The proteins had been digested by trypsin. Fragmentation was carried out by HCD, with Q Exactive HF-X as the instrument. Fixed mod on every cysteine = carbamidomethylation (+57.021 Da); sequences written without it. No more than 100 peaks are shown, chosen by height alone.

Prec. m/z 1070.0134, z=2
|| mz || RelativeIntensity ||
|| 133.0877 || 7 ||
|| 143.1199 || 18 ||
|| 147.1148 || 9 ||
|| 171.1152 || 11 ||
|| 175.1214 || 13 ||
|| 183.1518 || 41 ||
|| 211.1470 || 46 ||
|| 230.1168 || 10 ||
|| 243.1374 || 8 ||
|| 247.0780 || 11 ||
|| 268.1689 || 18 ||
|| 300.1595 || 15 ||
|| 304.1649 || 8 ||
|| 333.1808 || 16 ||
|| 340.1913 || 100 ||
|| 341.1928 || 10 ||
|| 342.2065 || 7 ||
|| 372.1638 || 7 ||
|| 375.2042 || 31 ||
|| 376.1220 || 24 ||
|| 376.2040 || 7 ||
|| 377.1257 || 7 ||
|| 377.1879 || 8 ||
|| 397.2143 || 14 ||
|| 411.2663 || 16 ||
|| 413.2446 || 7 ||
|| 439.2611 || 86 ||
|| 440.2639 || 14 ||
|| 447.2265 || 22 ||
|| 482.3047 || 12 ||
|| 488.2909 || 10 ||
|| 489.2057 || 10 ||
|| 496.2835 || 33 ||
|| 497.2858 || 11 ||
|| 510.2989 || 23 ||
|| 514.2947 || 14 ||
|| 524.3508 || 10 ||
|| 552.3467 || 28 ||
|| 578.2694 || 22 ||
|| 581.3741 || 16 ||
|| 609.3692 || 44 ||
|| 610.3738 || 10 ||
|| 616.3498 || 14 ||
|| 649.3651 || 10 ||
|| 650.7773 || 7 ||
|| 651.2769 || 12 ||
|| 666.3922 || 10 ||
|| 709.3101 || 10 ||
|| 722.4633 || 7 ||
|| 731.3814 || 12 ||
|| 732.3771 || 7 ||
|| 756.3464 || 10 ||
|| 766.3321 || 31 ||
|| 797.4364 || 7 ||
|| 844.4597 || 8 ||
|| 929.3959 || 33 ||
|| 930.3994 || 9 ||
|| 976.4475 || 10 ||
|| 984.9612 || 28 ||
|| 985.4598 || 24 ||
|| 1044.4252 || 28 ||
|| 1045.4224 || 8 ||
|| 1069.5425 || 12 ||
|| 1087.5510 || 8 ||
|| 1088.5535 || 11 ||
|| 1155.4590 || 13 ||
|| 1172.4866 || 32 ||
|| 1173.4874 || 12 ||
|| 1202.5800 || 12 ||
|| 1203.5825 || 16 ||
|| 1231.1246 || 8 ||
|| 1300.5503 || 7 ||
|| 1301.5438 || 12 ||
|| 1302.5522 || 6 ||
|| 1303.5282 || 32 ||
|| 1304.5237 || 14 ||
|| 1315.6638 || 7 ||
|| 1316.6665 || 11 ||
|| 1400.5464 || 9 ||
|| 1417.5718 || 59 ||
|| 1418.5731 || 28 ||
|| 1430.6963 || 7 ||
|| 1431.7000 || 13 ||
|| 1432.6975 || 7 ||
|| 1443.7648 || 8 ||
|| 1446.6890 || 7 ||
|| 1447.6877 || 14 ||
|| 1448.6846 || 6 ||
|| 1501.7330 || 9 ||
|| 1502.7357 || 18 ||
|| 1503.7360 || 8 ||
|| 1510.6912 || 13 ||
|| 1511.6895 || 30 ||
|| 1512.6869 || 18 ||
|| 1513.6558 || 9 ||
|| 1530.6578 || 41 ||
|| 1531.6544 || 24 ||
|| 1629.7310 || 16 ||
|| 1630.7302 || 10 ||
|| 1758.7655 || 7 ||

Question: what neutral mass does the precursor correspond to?
The m/z less the proton mass (1.00728), all multiplied by 2, is 2138.012 Da.

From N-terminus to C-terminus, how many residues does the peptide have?
Number of residues: 19.

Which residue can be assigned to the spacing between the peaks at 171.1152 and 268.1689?
They sit 97.0537 apart, and that matches proline (P) (residue mass 97.0528).

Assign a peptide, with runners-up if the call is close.
GIPLEVINMQDYGMMNGEK - 99%

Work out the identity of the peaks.
340.1913 (PLE internal); 439.2611 (PLEV internal); 1417.5718 (y12); 609.3692 (b6); 1530.6578 (y13); 929.3959 (y8); 1172.4866 (y10); 1303.5282 (y11); 766.3321 (y7); 984.9612 (y17++); 1044.4252 (y9); 1418.5731 (y12 13C); 552.3467 (PLEVI internal); 985.4598 (y17++ 13C); 1531.6544 (y13 13C); 510.2989 (b5); 578.2694 (y5); 447.2265 (y4); 268.1689 (b3); 143.1199 (a2); 1629.7310 (y14); 333.1808 (y3); 581.3741 (a6); 1304.5237 (y11 13C); 440.2639 (PLEV internal 13C); 1155.4590 (y10-NH3); 482.3047 (a5); 1173.4874 (y10 13C); 171.1152 (b2); 610.3738 (b6 13C); 709.3101 (y6); 1630.7302 (y14 13C); 666.3922 (PLEVIN internal); 976.4475 (y17-NH3++); 341.1928 (PLE internal 13C); 147.1148 (y1); 1400.5464 (y12-NH3); 930.3994 (y8 13C); 1045.4224 (y9 13C); 1758.7655 (y15); 342.2065 (LEV internal)
Probably co-isolated: MDELM[+15.9949]ADLDDQLDQIAER (2+), giving 175.1214 (y1); 247.0780 (b2); 304.1649 (y2); 375.2042 (y3); 376.1220 (b3); 488.2909 (y4); 489.2057 (b4); 616.3498 (y5); 731.3814 (y6); 844.4597 (y7); 1087.5510 (y9); 1202.5800 (y10); 1315.6638 (y11); 1430.6963 (y12); 1501.7330 (y13)